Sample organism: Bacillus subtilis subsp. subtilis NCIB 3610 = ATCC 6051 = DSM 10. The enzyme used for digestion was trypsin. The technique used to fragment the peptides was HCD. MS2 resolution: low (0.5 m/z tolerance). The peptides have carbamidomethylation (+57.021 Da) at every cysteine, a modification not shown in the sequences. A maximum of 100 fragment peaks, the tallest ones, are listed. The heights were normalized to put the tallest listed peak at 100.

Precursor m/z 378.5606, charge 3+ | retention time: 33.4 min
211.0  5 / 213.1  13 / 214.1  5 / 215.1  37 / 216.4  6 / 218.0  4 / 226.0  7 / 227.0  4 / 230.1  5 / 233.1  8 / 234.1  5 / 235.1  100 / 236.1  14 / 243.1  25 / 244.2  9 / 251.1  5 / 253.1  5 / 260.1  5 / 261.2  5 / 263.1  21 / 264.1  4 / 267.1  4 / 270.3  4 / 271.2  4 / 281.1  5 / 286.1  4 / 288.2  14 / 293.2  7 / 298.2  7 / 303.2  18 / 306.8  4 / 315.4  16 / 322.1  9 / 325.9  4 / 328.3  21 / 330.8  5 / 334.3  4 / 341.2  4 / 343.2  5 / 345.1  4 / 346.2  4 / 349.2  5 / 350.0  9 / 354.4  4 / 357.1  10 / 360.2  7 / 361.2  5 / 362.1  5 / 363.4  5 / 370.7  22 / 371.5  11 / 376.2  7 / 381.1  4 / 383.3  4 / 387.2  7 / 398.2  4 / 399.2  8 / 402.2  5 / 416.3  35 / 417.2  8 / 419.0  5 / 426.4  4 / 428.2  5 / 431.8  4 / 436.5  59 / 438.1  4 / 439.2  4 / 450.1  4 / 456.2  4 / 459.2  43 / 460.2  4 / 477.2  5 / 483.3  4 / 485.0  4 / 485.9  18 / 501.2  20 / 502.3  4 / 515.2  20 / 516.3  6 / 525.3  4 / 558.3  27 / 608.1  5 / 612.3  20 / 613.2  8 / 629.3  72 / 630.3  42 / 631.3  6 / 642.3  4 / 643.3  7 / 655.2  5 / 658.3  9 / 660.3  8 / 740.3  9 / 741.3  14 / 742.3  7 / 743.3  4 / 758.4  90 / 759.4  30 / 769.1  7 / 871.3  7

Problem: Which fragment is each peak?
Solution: 303.2 = y2+; 416.3 = y3+; 515.2 = y4+; 629.3 = y5+; 315.4 = y5++; 758.4 = y6+; 436.5 = y7++; 485.9 = y8++; 263.1 = b2+; 376.2 = b3+; 399.2 = y3-NH3+; 741.3 = y6-NH3+; 370.7 = y6-H2O++; 235.1 = a2+; 417.2 = y3+ 13C; 516.3 = y4+ 13C; 742.3 = y6-NH3+ 13C; 759.4 = y6+ 13C

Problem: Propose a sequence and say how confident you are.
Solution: YVIENVLRK [0.99]

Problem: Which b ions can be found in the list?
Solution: b2 and b3.